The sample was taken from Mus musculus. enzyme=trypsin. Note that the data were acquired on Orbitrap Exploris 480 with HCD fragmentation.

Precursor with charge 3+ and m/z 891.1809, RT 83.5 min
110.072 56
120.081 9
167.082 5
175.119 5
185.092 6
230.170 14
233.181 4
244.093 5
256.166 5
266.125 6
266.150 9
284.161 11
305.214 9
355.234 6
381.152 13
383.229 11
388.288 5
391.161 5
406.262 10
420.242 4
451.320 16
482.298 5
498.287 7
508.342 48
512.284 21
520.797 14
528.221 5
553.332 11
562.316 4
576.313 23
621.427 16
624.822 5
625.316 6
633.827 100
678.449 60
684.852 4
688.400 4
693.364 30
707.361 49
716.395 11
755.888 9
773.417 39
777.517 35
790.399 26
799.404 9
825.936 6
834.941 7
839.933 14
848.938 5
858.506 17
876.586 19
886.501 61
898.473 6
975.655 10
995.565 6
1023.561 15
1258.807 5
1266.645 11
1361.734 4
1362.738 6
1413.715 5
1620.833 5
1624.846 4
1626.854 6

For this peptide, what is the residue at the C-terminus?
Lysine, symbol K.

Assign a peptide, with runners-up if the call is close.
(tmtpro)-TFYGLHQDFPSVVVVGLGK(tmtpro) (almost certain)

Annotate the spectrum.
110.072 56 imm. H
120.081 9 imm. F
167.082 5 int. PS-H2O
175.119 5 unassigned
185.092 6 int. PS
230.170 14 unassigned
233.181 4 unassigned
244.093 5 int. QD
256.166 5 int. VVG
266.125 6 int. HQ
266.150 9 int. PSV-H2O
284.161 11 int. PSV
305.214 9 cleaved tag
355.234 6 int. VVVG
381.152 13 int. HQD
383.229 11 int. PSVV
388.288 5 unassigned
391.161 5 int. QDF
406.262 10 b1
420.242 4 unassigned
451.320 16 y1
482.298 5 int. PSVVV
498.287 7 unassigned
508.342 48 y2
512.284 21 b6^2+
520.797 14 unassigned
528.221 5 int. HQDF
553.332 11 b2
562.316 4 unassigned
576.313 23 b7^2+
621.427 16 y3
624.822 5 b8-H2O^2+
625.316 6 b8-NH3^2+
633.827 100 b8^2+
678.449 60 y4
684.852 4 unassigned
688.400 4 a3
693.364 30 unassigned
707.361 49 b9^2+
716.395 11 b3
755.888 9 b10^2+
773.417 39 b4
777.517 35 y5
790.399 26 b11-H2O^2+
799.404 9 b11^2+
825.936 6 unassigned
834.941 7 unassigned
839.933 14 b12-H2O^2+
848.938 5 b12^2+
858.506 17 a5
876.586 19 y6
886.501 61 b5
898.473 6 b13^2+
975.655 10 y7
995.565 6 a6
1023.561 15 b6
1258.807 5 y10
1266.645 11 b8
1361.734 4 unassigned
1362.738 6 unassigned
1413.715 5 b9
1620.833 5 unassigned
1624.846 4 unassigned
1626.854 6 unassigned